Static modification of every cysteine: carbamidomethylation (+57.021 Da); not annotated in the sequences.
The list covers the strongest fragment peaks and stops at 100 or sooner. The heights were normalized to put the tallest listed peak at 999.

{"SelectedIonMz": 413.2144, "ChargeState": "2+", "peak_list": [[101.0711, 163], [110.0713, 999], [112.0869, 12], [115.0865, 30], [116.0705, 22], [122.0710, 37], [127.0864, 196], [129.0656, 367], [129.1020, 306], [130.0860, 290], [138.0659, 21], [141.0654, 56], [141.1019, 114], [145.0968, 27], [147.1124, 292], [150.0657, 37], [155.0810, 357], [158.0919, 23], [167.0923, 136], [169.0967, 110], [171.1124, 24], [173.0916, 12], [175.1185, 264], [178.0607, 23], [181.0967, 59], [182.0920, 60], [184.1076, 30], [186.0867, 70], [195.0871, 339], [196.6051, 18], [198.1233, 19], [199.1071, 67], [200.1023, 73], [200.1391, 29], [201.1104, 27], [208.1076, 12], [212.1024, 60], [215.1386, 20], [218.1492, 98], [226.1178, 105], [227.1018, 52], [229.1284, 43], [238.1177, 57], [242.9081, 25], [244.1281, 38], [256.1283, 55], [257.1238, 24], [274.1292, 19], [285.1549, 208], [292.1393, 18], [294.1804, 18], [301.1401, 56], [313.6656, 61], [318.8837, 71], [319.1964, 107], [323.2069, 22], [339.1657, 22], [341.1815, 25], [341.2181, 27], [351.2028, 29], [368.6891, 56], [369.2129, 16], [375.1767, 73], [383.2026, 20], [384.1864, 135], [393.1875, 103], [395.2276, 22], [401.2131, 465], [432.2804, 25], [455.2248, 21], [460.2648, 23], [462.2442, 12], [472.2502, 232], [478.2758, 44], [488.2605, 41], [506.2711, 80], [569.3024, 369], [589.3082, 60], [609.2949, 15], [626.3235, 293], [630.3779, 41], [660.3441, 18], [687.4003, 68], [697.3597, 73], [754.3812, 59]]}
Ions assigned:
175.1185 y1 +R
401.2131 y3 +PE
472.2502 y4 +A
569.3024 y5 +P
285.1549 y5++
626.3235 y6 +G
313.6656 y6++
697.3597 y7 +A
754.3812 y8 +G
129.0656 b2 +AG
200.1023 b3 +A
257.1238 b4 +G
158.0919 y1-NH3
383.2026 y3-H2O
384.1864 y3-NH3
455.2248 y4-NH3
609.2949 y6-NH3
368.6891 y8-H2O++
182.0920 b3-H2O
101.0711 a2
229.1284 a4
186.0867 internal GAG
226.1178 internal AGP
112.0869 immonium R-NH3
Plausible peptides:
#1 AGAGPAPER (prob. 99%)
Modifications: none; Formula: C34H56N12O12; Theoretical neutral mass: 824.4141 Da; Backbone bonds with an ion: 7 of 8; Species: Rattus norvegicus; Measured neutral mass: 824.414 Da; Order taken from the database: P7-E8

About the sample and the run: Biological source: Rattus norvegicus. Scent marks, urine or clitoral gland extracts diluted in 25 mM ammonium bicarbonate, in-solution trypsin digestion; nanoLC C18 (50 cm) 3-40% acetonitrile gradient, Q Exactive or Q Exactive HF, DDA top-10 HCD, label-free quantification. Sample conditions: method: nanoLC-MS/MS, data-dependent acquisition, label-free. Protease used: trypsin.